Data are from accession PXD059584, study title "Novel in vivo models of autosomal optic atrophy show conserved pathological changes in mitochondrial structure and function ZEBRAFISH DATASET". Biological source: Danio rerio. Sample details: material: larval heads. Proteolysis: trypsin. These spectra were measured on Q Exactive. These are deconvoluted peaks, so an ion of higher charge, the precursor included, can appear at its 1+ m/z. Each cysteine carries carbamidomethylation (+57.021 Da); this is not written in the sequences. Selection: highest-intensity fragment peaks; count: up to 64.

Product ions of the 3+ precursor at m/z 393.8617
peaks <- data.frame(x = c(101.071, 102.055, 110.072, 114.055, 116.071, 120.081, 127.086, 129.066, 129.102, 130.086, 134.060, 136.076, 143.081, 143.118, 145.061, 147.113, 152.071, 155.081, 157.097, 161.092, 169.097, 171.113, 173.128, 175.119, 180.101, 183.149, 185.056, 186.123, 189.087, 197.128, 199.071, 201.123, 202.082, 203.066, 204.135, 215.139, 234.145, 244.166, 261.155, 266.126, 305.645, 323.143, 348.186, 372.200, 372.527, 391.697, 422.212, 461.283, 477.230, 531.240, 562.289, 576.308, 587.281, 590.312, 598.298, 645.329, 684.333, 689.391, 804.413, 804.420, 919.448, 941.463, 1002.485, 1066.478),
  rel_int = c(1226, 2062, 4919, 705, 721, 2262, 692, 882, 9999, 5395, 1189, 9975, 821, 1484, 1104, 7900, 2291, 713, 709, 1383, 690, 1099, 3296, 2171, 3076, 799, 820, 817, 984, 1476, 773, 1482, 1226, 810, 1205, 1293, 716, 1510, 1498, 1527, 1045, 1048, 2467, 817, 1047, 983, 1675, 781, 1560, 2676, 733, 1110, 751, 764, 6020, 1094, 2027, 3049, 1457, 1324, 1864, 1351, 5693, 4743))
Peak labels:
- 129.10: y1-H2O
- 147.11: y1
- 1002.49: y9-CH4SO
- 130.09: y1-NH3
- 1066.48: y9
- 689.39: y6
- 919.45: y8
- 197.13: b2-CH4SO
- 804.42: y7
- 576.31: y5
- 372.53: p-CH4SO+++
- 461.28: y4
- 234.15: y2
Shortlist: {"IM(+15.99)DDLDRASK": "very high, 99%"}
Molecular formula: C47H82N14O19S; Explained intensity: 35%; Bond coverage: 8 of 9; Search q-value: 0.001